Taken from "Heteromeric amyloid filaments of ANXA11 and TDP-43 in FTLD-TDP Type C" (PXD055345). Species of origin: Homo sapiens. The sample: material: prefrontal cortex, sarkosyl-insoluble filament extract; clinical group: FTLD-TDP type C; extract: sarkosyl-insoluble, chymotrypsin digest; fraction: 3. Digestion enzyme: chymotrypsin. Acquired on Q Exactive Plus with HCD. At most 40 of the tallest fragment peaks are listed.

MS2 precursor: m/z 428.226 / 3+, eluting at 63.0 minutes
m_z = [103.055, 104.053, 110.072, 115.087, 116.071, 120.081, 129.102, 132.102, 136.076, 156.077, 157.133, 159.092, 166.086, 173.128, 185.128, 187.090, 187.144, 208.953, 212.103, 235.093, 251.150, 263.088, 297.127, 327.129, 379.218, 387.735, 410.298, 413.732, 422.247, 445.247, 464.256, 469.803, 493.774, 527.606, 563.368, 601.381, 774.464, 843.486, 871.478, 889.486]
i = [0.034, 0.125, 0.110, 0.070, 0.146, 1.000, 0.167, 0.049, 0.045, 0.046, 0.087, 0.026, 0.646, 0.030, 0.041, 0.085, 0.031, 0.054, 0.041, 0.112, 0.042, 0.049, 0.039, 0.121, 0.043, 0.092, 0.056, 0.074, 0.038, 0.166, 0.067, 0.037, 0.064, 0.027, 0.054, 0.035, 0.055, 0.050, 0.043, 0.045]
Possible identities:
* ALKHLPNDPMF (0.99)
Modifications: none | Chemical formula: C59H91N15O15S | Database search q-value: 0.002 | Protein: Citrate synthase, mitochondrial (CS, O75390) | Protein positions: 364-374 | Observed mass: 1281.656 Da
Ion assignments: imm F (120.081); y1 (166.086); b8 2+ (445.247); imm M (104.053); internal PND (327.129); imm H (110.072); b7 2+ (387.735); a2 (157.133); b9 2+ (493.774); b7 (774.464); b5 (563.368); b8 (889.486); b8-H2O (871.478); b7-NH3 2+ (379.218); internal HL (251.150); b2 (185.128); internal PN (212.103); y2 (297.127)